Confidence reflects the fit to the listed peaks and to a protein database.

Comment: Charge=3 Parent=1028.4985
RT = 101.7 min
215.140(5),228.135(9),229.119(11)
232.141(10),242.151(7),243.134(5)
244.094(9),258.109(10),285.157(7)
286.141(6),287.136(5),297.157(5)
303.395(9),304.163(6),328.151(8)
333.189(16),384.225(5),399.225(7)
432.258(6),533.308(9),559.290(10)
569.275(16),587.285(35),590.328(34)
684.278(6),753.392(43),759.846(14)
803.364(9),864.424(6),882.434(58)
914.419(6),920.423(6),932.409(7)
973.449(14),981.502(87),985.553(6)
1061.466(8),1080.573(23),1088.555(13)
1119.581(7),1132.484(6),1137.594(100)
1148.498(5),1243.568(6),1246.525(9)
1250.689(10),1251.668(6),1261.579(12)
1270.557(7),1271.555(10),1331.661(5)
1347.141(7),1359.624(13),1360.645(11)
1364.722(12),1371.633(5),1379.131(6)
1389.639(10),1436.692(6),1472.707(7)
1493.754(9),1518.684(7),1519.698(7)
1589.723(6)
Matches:
- VGEGPFPTEM(+15.99)SLQEAENLGVVEYGTVTGR at M+1, probability 90%
Formula: C133H208N34O48S; Theoretical neutral mass: 3081.4601 Da; Backbone bonds with an ion: 20 of 28; Measured neutral mass: 3082.474 Da (M+1 peak); Residues the ladder does not order: V1-E3, G4-F6, P7-M10, G28-R29
Assignments: 228.135 int NL, 229.119 int VE, 232.141 y2, 242.151 int LQ, 244.094 int EN, 258.109 int QE, 285.157 int NLG, 286.141 b3, 328.151 int PTE, 333.189 y3, 384.225 int NLGV, 432.258 y4, 533.308 y5, 559.290 a6, 569.275 b6-18, 587.285 b6, 590.328 y6, 753.392 y7, 864.424 y8-18, 882.434 y8, 981.502 y9, 1061.466 b10, 1080.573 y10, 1119.581 y11-18, 1137.594 y11, 1148.498 b11, 1243.568 b12-18, 1250.689 y12, 1261.579 b12, 1364.722 y13, 1371.633 b13-18, 1389.639 b13, 1493.754 y14, 1518.684 b14, 1519.698 b14 iso1, 1589.723 b15

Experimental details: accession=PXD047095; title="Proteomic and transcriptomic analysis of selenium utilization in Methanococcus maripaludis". Organism: Methanococcus maripaludis. Sample details: strain: JJ (DSM 2067); genome: CP026606; material: cells; medium: McSe medium. Peptides were produced with trypsin as the protease. Spectra were recorded on Q Exactive using HCD fragmentation.